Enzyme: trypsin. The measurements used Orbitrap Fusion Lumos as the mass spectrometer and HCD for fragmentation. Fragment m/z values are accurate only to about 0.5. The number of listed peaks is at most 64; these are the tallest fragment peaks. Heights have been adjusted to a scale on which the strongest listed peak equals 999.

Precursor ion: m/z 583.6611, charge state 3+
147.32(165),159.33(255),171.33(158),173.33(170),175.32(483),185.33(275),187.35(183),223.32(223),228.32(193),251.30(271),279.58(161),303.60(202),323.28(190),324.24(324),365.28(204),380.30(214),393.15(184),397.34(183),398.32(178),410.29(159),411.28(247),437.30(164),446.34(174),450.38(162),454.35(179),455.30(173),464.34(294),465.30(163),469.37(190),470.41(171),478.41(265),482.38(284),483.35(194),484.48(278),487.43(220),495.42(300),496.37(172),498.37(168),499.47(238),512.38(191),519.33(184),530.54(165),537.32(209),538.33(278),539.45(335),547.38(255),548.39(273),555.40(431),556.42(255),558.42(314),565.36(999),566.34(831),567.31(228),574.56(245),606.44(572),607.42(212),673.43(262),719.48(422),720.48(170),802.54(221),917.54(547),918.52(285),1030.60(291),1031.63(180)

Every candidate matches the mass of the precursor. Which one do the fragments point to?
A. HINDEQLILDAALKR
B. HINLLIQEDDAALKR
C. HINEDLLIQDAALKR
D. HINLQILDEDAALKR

Option D, HINLQILDEDAALKR. b and y ion matches: 11 for A, 11 for B, 9 for C and 15 for D.

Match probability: 0.99
Peaks accounted for: b5 = 606.44, y8 = 917.54, y1 = 175.32, b6 = 719.48, y5 = 558.42, y9 = 1030.60, y8 iso1 = 918.52, b2 = 251.30, b4 = 478.41, y6 = 673.43, y7 = 802.54, y4 = 487.43, b5 iso1 = 607.42, b3 = 365.28, y4-H2O = 469.37, y9 iso1 = 1031.63, b6 iso1 = 720.48, a4 or y8-H2O++ = 450.38